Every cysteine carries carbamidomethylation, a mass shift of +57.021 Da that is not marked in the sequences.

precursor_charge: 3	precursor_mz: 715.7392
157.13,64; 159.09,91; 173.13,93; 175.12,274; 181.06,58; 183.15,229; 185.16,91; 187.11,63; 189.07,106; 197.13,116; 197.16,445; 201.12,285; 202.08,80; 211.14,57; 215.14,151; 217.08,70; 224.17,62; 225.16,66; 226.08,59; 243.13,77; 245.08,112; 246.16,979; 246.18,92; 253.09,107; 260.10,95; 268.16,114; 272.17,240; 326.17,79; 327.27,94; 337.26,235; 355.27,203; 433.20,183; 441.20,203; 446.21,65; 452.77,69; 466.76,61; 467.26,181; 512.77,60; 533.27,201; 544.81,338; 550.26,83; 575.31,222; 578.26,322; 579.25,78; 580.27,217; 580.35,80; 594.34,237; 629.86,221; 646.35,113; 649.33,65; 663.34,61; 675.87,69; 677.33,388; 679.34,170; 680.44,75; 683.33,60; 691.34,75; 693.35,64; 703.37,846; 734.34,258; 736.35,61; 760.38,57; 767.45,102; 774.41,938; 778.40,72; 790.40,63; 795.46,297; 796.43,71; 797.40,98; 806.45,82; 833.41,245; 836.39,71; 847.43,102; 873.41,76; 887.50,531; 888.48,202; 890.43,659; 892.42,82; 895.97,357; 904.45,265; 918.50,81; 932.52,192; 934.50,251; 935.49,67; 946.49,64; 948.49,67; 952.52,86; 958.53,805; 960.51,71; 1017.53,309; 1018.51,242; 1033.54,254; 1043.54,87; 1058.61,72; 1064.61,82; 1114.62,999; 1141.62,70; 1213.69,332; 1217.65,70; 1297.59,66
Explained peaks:
175.12 y1
246.16 y2
533.27 y5
646.35 y6
703.37 y7
774.41 y8
887.50 y9
958.53 y10
1114.62 y12
1213.69 y13
675.87 y14^2
847.43 y17^2
895.97 y18^2
952.52 y19^2
355.27 b3
680.44 b6
795.46 b7
932.52 b8
466.76 b8^2
544.81 b10^2
594.34 b11^2
629.86 b12^2
224.17 b2-H2O
225.16 b2-NH3
337.26 b3-H2O
327.27 a3
183.15 int LP-CO
197.13 int LT-H2O
211.14 int LP
215.14 int LT
253.09 int DH
326.17 int PID
441.20 int PIDD
578.26 int PIDDH
677.33 int PIDDHV
Match: KILPIDDHVGVAIAGLTADAR
Estimated confidence: confident
PTMs: none
Formula: C95H161N27O29
Theoretical neutral mass: 2144.1954 Da
Share of listed intensity explained: 56%
Precursor neutral mass: 2144.196 Da

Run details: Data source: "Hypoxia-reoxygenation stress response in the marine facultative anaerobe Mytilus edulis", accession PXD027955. The biological source of the sample is Mytilus edulis. The digesting enzyme was trypsin. Tandem mass spectra were obtained on Q Exactive.